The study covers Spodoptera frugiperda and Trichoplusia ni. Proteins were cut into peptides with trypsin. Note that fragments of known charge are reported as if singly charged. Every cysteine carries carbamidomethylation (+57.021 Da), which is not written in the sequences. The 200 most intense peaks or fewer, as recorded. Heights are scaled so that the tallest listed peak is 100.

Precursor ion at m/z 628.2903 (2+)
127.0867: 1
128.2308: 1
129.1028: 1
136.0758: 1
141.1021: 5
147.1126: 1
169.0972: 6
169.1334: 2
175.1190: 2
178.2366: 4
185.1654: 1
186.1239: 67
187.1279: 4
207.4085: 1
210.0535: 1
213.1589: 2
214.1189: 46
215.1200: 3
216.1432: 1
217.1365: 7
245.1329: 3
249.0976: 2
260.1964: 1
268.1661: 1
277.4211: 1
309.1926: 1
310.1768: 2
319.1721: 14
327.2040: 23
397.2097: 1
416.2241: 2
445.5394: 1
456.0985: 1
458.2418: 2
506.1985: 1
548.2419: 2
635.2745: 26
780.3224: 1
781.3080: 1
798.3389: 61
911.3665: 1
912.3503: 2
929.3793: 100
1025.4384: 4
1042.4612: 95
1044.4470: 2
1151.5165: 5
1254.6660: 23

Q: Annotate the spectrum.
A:
136.08: imm(Y)
175.12: y1
185.17: internal-VI-CO
186.12: a2
187.13: a2 M+1
213.16: internal-VI
214.12: b2
215.12: b2 M+1
217.14: internal-IM-CO
245.13: internal-IM
309.19: b3-H2O
310.18: b3-NH3
319.17: y3
327.20: b3
458.24: b4
548.24: y5
635.27: y6
780.32: y7-H2O
781.31: y7-NH3
798.34: y7
911.37: y8-H2O
912.35: y8-NH3
929.38: y8
1025.44: y9-NH3
1042.46: y9

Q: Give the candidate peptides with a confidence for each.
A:
1. NVIMYSNDSGR (confident, 99%)

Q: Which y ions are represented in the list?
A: y1, y3, y5, y6, y7, y8 and y9.

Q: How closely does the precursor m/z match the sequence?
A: Referenced to the computed m/z of 628.2904, the error is -0.2 ppm.